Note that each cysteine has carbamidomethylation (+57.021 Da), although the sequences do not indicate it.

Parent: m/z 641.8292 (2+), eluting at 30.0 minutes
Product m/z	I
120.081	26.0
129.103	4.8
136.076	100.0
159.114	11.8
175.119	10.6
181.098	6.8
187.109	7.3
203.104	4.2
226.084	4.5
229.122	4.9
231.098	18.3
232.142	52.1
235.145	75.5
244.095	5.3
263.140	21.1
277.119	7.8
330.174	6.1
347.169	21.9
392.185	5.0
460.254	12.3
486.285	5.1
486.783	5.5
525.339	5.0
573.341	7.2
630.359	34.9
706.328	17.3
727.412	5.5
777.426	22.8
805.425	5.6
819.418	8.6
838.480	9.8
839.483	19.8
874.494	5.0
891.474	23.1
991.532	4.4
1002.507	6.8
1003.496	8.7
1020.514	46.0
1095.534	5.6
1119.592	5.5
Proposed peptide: YVENFGLIDGR
Confidence in the match: 0.99
Molecular formula: C58H87N15O18
Theoretical neutral mass: 1281.6354 Da
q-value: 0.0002
Observed mass: 1281.644 Da
Residues whose order the peaks leave open: none
Ion assignments:
175.119 → y(1) +R
232.142 → y(2) +G
347.169 → y(3) +D
460.254 → y(4) +I
573.341 → y(5) +L
630.359 → y(6) +G
777.426 → y(7) +F
891.474 → y(8) +N
1020.514 → y(9) +E
1119.592 → y(10) +V
263.140 → b(2) +YV
392.185 → b(3) +E
1002.507 → y(9)-H2O
1003.496 → y(9)-NH3
235.145 → a(2)
226.084 → int EN-H2O
229.122 → int VE
244.095 → int EN
120.081 → imm F
136.076 → imm Y

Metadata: Species of origin: Homo sapiens. Conditions of this sample: strain: 293T; material: cell lysate; genotype: FLAG-DDHD2 overexpression; treatment: oleic acid; extract: anti-FLAG immunoprecipitation. The digest was prepared with trypsin. Acquisition details: instrument Orbitrap Fusion Lumos, fragmentation HCD.